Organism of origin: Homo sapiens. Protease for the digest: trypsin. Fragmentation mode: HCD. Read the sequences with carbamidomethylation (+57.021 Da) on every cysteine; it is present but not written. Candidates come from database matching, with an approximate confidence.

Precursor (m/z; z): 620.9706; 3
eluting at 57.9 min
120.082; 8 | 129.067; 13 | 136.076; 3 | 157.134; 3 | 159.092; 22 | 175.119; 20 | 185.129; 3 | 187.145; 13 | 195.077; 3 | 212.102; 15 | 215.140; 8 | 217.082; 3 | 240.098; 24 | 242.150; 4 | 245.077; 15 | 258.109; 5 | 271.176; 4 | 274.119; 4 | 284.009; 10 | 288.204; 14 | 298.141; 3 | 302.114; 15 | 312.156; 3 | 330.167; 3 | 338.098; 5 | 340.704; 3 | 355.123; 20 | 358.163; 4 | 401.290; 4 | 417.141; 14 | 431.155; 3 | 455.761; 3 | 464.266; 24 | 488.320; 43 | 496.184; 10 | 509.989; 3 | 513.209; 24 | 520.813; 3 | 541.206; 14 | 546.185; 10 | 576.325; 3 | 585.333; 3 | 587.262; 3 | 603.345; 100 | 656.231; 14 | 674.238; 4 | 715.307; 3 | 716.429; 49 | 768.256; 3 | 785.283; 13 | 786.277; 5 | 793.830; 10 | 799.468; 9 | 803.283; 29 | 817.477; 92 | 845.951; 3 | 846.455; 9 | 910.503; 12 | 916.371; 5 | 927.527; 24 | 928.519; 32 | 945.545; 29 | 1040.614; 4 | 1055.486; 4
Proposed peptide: EQDWDQ[Deamidated]IQTIDSLLR (prob. 0.99)
Mods: deamidation on Q6
Error: -0.1 ppm
Cleavages seen: 11 of 14
Protein's organism: Homo sapiens
Precursor neutral mass: 1859.890 Da
Stretches of unproven order: E1-Q2, D3-D5
Fragment matches:
175.12 → y1
288.20 → y2
401.29 → y3
488.32 → y4
603.35 → y5
716.43 → y6
817.48 → y7
945.55 → y8
258.11 → b2
674.24 → b5
803.28 → b6
916.37 → b7
271.18 → y2-NH3
585.33 → y5-H2O
799.47 → y7-H2O
927.53 → y8-H2O
928.52 → y8-NH3
464.27 → y8-H2O++
1040.61 → y9-H2O
520.81 → y9-H2O++
240.10 → b2-H2O
355.12 → b3-H2O
541.21 → b4-H2O
656.23 → b5-H2O
785.28 → b6-H2O
187.15 → internal-TI-CO
215.14 → internal-TI
217.08 → internal-DQ[Deamidated]-CO
242.15 → internal-IQ
245.08 → internal-DQ[Deamidated]
274.12 → internal-DW-CO
302.11 → internal-DW
312.16 → internal-TID-H2O
330.17 → internal-TID
358.16 → internal-DQ[Deamidated]I
417.14 → internal-DWD
431.16 → internal-WDQ[Deamidated]
546.19 → internal-DWDQ[Deamidated]
159.09 → imm(W)